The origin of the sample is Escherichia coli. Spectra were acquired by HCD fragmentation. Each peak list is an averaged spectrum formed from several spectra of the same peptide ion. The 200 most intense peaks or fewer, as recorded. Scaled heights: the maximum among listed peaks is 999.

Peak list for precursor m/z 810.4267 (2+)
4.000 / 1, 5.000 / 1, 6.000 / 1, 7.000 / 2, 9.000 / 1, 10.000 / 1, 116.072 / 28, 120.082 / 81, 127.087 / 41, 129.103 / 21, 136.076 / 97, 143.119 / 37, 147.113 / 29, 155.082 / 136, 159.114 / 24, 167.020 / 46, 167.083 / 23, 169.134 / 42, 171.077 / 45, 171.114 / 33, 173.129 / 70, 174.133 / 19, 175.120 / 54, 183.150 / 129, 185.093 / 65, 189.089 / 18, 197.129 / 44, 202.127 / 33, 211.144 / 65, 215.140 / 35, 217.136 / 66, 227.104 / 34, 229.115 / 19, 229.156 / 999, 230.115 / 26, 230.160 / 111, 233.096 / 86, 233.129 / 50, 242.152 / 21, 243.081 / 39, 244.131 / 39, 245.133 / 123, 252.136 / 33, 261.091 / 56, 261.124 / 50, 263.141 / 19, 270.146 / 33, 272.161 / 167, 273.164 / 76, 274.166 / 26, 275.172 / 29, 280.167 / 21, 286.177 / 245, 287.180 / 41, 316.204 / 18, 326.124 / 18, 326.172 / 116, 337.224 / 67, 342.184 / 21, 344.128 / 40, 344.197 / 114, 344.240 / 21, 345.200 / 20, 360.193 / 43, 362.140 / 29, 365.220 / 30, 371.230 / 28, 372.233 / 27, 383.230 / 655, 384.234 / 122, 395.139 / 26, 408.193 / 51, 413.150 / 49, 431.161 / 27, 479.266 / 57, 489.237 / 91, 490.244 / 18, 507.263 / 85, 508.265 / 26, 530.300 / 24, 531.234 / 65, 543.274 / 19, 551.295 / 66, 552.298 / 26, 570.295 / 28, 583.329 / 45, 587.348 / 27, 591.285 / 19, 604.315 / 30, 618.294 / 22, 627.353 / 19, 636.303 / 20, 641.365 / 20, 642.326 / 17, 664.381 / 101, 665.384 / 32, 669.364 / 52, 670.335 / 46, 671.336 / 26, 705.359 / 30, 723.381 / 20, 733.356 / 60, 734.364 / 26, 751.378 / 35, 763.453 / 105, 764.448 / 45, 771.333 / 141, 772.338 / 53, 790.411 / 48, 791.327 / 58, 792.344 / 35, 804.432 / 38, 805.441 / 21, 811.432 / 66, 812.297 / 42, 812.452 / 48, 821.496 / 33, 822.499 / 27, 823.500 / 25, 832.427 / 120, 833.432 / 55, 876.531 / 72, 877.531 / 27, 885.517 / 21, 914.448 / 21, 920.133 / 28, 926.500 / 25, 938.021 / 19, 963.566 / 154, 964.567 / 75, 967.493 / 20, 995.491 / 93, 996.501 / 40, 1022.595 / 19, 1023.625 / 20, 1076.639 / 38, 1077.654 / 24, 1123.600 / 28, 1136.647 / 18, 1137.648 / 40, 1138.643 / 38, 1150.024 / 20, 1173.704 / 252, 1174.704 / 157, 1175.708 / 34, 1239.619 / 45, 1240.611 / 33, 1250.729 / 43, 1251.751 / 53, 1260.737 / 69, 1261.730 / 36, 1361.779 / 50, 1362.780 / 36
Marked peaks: 120.082 F immonium, 175.120 y1, 551.295 y5, 552.298 y5+i, 587.348 y11(2+), 664.381 y6, 665.384 y6+i, 763.453 y7, 764.448 y7+i, 876.531 y8, 877.531 y8+i, 963.566 y9, 964.567 y9+i, 1076.639 y10, 1077.654 y10+i, 1173.704 y11, 1174.704 y11+i, 1175.708 y11+2i, 1260.737 y12, 1261.730 y12+i, 1361.779 y13, 1362.780 y13+i
Candidate sequences:
  E(pyro)M(ox)TSPLSLVISAFAR	0.99
Elemental formula: C72H118N18O22S | Monoisotopic mass: 1618.8389 Da | Explained intensity: 18% | Residues the ladder does not order: E1-M2, S11-A14